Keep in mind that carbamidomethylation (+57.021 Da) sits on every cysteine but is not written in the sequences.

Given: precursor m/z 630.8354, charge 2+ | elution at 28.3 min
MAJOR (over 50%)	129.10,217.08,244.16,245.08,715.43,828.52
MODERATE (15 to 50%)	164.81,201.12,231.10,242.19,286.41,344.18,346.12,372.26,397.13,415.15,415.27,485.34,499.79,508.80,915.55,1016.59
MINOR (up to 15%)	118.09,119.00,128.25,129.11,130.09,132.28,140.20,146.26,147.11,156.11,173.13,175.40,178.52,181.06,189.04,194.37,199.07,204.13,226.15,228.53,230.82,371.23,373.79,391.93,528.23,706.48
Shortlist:
  DETSITELKPK - 0.99
Chemical formula: C54H93N13O21; Precursor error: -3.7 ppm; Intensity explained: 74%; Cleavages seen: 8 of 10; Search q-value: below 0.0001; Protein match: ABC transport system permease protein (Fjoh_1669, A5FJB0); Residues: 237-247; Precursor neutral mass: 1259.656 Da; Order not shown by the fragments: D1-E2, T6-E7
Peak assignments: 129.10 -> y1-H2O; 130.09 -> y1-NH3; 147.11 -> y1; 173.13 -> int SI-CO; 201.12 -> int SI; 217.08 -> a2; 226.15 -> y2-H2O; 231.10 -> int ET; 242.19 -> int LK; 244.16 -> y2; 245.08 -> b2; 344.18 -> int ITE; 346.12 -> b3; 371.23 -> int ELK; 372.26 -> y3; 415.15 -> b4-H2O; 485.34 -> y4; 499.79 -> y9-H2O^2; 508.80 -> y9^2; 528.23 -> b5-H2O; 715.43 -> y6; 828.52 -> y7; 915.55 -> y8; 1016.59 -> y9

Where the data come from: The sample derives from Flavobacterium johnsoniae UW101. Protease for the digest: trypsin. MS instrument: Orbitrap Fusion Lumos.